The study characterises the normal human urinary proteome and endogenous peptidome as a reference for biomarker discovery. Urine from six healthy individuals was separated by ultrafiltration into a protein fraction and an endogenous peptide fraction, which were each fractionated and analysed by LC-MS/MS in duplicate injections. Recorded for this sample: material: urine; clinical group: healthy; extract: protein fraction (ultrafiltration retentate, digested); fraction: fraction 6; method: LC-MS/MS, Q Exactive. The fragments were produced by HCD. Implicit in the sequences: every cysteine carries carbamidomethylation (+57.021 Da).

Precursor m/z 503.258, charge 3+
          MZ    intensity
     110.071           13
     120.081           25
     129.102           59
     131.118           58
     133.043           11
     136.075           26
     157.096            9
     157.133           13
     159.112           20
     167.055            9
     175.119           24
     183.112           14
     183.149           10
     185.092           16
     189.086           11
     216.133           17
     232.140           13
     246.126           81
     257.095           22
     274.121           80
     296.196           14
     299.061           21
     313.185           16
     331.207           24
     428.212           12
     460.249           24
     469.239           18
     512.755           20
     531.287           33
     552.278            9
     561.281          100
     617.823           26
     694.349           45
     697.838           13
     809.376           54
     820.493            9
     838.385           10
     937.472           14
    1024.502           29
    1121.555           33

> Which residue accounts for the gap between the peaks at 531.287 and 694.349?
Difference 163.062, in line with tyrosine (Y) (residue mass 163.063).

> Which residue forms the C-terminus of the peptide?
It is arginine (R).

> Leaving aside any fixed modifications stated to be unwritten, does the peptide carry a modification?
No, nothing to report.

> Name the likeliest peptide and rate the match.
ICLPSKDYAEVGR
Match probability: 99%

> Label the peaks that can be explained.
129.102: internal VG-CO, 133.043: C(cam) immonium, 136.075: Y immonium, 157.096: internal VG, 175.119: y1, 185.092: internal PS, 216.133: internal SK, 232.140: y2, 246.126: a2, 274.121: b2, 313.185: internal PSK, 331.207: y3, 428.212: internal PSKD, 460.249: y4, 469.239: y8++, 512.755: y9++, 531.287: y5, 552.278: y10-H2O++, 561.281: y10++, 617.823: y11++, 694.349: y6, 697.838: y12++, 809.376: y7, 937.472: y8, 1024.502: y9, 1121.555: y10

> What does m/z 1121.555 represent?
The peak at m/z 1121.555 is y10: the last 10 residues (PSKDYAEVGR), charge 1+.

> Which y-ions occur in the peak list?
y1, y2, y3, y4, y5, y6, y7, y8, y9, y10, y11 and y12.